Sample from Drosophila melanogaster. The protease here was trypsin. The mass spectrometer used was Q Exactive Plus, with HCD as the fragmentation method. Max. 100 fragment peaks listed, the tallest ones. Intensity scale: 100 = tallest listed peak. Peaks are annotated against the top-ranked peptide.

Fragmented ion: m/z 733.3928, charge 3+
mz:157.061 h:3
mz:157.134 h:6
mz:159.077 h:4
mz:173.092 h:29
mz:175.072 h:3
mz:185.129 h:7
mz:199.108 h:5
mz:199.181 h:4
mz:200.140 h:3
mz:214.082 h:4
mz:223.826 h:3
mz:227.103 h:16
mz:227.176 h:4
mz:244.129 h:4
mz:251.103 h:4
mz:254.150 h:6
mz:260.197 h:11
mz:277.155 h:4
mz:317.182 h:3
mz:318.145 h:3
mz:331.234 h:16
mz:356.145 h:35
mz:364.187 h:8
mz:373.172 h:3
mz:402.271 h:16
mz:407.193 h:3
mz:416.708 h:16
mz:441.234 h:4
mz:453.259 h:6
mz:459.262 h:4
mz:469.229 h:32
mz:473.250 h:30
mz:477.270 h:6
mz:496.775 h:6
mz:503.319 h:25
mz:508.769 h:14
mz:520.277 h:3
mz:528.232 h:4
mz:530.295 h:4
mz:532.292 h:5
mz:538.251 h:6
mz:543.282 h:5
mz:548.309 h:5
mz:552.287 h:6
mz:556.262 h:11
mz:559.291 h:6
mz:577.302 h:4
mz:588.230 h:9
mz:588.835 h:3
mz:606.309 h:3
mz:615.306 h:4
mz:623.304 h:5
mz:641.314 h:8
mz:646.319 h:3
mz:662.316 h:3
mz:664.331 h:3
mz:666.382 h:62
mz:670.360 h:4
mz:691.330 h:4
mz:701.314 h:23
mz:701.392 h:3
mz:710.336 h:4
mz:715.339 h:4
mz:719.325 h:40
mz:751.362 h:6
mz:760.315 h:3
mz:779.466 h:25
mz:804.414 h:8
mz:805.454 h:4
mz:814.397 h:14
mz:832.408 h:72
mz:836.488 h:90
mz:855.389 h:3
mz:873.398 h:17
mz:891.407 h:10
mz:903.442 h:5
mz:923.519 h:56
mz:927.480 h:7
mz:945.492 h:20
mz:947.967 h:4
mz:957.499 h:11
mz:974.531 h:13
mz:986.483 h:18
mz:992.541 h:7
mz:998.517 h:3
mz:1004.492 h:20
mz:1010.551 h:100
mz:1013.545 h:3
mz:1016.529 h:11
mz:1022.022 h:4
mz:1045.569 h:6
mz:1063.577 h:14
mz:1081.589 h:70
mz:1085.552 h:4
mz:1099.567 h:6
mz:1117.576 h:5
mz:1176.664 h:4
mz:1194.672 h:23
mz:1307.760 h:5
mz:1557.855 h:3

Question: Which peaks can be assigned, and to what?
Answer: 260.20 = y2, 331.23 = y3, 402.27 = y4, 503.32 = y5, 666.38 = y6, 779.47 = y7, 836.49 = y8, 923.52 = y9, 1010.55 = y10, 1081.59 = y11, 1194.67 = y12, 1307.76 = y13, 1557.86 = y15, 1013.55 = y19 2+, 173.09 = b2, 528.23 = b5, 641.31 = b6, 891.41 = b8, 1004.49 = b9, 1117.58 = b10, 453.26 = y9-H2O 2+, 992.54 = y10-H2O, 496.78 = y10-H2O 2+, 1063.58 = y11-H2O, 532.29 = y11-H2O 2+, 1176.66 = y12-H2O, 588.84 = y12-H2O 2+, 623.30 = b6-H2O, 710.34 = b7-H2O, 873.40 = b8-H2O, 986.48 = b9-H2O, 1099.57 = b10-H2O, 157.06 = internal SS-H2O, 157.13 = internal LA-CO, 159.08 = internal AS, 175.07 = internal SS, 185.13 = internal LA, 199.11 = internal TP, 199.18 = internal LL-CO, 227.10 = internal PE, 227.18 = internal LL, 244.13 = internal TAA, 251.10 = internal SY, 277.16 = internal YL, 356.15 = internal PEE, 364.19 = internal LSY, 407.19 = internal YTAA, 469.23 = internal PEEL, 477.27 = internal LSYL, 556.26 = internal PEELS, 719.33 = internal PEELSY

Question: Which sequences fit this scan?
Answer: ATPEELSYLLASSGLYTAALK
Match confidence: high, 99%

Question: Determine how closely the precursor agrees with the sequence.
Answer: The deviation from the calculated m/z of 733.3912 is +2.2 ppm.

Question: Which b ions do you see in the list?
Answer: b2, b5, b6, b8, b9 and b10.

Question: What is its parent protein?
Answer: Nuclear pore complex protein Nup160 homolog (Nup160, Q9VKJ3), residues 1178 to 1198.